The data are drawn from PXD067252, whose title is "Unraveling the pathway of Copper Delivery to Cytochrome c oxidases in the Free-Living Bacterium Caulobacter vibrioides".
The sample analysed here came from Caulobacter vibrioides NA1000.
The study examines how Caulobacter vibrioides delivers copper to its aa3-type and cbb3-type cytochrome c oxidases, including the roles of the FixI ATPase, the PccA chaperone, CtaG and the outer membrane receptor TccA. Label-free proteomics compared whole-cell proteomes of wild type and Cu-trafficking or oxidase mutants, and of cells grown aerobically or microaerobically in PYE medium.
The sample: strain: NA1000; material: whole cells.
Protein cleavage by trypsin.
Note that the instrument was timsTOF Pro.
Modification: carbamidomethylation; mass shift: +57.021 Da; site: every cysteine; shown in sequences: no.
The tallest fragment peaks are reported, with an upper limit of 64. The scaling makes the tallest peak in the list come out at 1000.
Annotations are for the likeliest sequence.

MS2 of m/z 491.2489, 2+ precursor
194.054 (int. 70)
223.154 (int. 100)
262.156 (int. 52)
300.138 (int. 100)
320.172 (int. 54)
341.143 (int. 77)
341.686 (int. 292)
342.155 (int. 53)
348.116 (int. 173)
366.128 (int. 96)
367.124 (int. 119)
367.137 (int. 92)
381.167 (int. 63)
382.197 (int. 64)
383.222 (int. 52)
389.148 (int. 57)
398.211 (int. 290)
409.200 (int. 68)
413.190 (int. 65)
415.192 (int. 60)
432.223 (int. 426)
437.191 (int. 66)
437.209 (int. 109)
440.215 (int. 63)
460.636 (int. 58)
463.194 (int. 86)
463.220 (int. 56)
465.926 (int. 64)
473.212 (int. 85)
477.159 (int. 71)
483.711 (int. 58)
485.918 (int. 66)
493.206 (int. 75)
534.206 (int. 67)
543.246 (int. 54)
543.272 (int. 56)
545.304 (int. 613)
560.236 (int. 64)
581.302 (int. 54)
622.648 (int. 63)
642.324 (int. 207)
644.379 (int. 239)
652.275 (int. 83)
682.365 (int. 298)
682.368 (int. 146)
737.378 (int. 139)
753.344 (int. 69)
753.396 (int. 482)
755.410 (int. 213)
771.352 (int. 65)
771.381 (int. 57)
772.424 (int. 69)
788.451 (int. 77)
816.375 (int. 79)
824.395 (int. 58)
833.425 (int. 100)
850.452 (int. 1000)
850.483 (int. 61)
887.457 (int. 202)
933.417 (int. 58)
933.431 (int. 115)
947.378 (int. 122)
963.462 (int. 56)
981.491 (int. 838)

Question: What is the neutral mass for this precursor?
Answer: 980.483 Da = 2 × (m/z − 1.00728).

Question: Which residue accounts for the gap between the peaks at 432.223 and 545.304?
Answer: A residue mass of 113.084, that of leucine or isoleucine (L/I), matches the observed gap of 113.081.

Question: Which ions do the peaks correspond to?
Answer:
300.138 → b3
341.686 → y6^2
409.200 → a4
415.192 → y4-17
432.223 → y4
437.191 → b4
545.304 → y5
682.365 → y6
753.396 → y7
833.425 → y8-17
850.452 → y8
981.491 → precursor

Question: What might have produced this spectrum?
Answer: MPAHIGAER (prob. 99%)

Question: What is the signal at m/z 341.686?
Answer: m/z 341.686 represents y6^2, namely the last 6 residues (HIGAER), charge 2+.